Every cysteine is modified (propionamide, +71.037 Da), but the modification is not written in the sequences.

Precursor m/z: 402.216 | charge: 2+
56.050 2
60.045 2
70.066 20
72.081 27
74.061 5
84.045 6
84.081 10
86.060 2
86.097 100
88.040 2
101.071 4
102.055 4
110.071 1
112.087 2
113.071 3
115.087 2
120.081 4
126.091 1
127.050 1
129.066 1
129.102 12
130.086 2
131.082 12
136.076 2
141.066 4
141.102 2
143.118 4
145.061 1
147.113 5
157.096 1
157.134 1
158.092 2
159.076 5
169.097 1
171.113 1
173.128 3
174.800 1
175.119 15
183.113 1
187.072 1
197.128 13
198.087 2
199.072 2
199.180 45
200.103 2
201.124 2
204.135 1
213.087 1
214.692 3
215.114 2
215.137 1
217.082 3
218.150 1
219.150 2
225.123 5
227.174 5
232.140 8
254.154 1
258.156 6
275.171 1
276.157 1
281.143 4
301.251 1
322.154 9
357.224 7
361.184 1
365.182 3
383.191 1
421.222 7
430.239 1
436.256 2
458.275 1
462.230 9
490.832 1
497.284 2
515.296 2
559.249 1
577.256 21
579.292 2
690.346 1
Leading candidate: LIDTEGR (near certain, 99%)
Formula: C33H58N10O13
Intensity explained: 52%
Backbone bonds with an ion: 6 of 6
Source protein: Large ribosomal subunit protein bL31 (rpl31, G9FI83)
Protein positions: 51-57
Observed mass: 802.417 Da
Order not fixed by the main ion series: none
Peak assignments:
74.061 → imm T
84.045 → imm E-H2O
86.097 → imm L/I
88.040 → imm D
102.055 → imm E
112.087 → imm R-NH3
158.092 → y1-NH3
159.076 → EG-CO internal
175.119 → y1
187.072 → EG internal
199.072 → DT-H2O internal
199.180 → a2
215.114 → y2-NH3
217.082 → DT internal
227.174 → b2
232.140 → y2
361.184 → y3
462.230 → y4
559.249 → y5-H2O
577.256 → y5
690.346 → y6

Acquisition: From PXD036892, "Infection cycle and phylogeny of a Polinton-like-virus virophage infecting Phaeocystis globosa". Sample details: method: Q Exactive HF. Peptides were produced with trypsin as the protease. MS2 fragmentation method: HCD.